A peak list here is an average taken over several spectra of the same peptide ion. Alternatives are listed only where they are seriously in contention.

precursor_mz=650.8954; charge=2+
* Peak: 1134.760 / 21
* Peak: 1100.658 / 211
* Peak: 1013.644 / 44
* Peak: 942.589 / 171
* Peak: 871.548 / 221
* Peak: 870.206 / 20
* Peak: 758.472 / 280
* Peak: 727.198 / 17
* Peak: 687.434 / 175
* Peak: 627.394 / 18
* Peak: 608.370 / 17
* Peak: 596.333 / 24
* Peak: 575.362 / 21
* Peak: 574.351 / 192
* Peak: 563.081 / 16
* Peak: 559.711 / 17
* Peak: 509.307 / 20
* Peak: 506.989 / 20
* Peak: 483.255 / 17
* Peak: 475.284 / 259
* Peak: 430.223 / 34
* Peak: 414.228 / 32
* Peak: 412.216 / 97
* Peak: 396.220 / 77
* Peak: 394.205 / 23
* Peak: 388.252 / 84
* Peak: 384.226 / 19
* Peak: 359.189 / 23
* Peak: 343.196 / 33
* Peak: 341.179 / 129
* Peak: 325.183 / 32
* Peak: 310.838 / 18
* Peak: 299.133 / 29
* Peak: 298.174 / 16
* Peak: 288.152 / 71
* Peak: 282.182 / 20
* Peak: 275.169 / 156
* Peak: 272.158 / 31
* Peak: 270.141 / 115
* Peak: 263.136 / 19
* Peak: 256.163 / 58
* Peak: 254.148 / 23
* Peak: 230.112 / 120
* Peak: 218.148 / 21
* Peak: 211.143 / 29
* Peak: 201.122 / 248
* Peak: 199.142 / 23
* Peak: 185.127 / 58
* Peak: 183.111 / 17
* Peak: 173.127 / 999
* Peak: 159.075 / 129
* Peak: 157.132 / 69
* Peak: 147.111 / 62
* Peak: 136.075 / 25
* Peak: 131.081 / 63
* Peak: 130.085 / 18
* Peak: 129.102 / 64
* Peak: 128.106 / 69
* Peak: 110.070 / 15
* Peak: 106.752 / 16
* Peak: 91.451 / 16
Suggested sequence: SISAALAIVSLGAK
Confidence: toss-up
Lower-ranked matches: SISAALALVSLGAK [toss-up]
Annotation, taking the likeliest candidate:
* 173.127 = a2+
* 758.472 = y8+
* 475.284 = y5+
* 201.122 = b2+
* 871.548 = y9+
* 1100.658 = y12+
* 574.351 = y6+
* 687.434 = y7+
* 942.589 = y10+
* 275.169 = y3+
* 341.179 = b4-H2O+
* 159.075 = internal SA
* 230.112 = internal SAA
* 270.141 = b3-H2O+
* 412.216 = b5-H2O+
* 388.252 = y4+
* 288.152 = b3+
* 157.132 = internal AL-CO
* 129.102 = y1-H2O+
* 131.081 = internal SA-CO
* 147.111 = y1+
* 256.163 = internal AAL
* 185.127 = internal AL
* 430.223 = b5+
* 343.196 = internal ISAA
* 272.158 = internal ISA
* 596.333 = b7-H2O+
* 359.189 = b4+
* 254.148 = internal ISA-H2O
* 575.362 = y6+ M+1
* 218.148 = y2+
* 130.085 = y1-NH3+
* 183.111 = b2-H2O+

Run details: Organism: Mus musculus. Peptides were fragmented with HCD.